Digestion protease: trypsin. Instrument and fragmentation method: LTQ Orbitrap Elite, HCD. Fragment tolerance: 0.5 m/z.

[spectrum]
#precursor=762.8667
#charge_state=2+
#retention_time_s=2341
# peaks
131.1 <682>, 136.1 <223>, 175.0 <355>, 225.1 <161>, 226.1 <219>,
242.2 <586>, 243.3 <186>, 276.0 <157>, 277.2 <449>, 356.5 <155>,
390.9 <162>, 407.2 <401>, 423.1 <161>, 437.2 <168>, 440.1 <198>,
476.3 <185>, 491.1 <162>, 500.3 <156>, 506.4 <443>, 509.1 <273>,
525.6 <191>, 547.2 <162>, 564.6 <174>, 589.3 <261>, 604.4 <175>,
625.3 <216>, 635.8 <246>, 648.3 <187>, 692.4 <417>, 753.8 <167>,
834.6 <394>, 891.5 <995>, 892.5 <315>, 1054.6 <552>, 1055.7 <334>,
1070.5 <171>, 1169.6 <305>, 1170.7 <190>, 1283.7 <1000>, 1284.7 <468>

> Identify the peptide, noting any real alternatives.
1. LQNDYGAAWVMTR 99%

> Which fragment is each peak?
- y1, 175.0
- y2, 276.0
- y3, 407.2
- y4, 506.4
- y5, 692.4
- y7, 834.6
- y8, 891.5
- y9, 1054.6
- y10, 1169.6
- y11, 1283.7
- b2, 242.2
- b3, 356.5
- b2-NH3, 225.1
- precursor-H2O++, 753.8
- immonium Y, 136.1
- y8 13C, 892.5
- y9 13C, 1055.7
- y10 13C, 1170.7
- y11 13C, 1284.7

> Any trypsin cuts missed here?
Missed cleavages: none.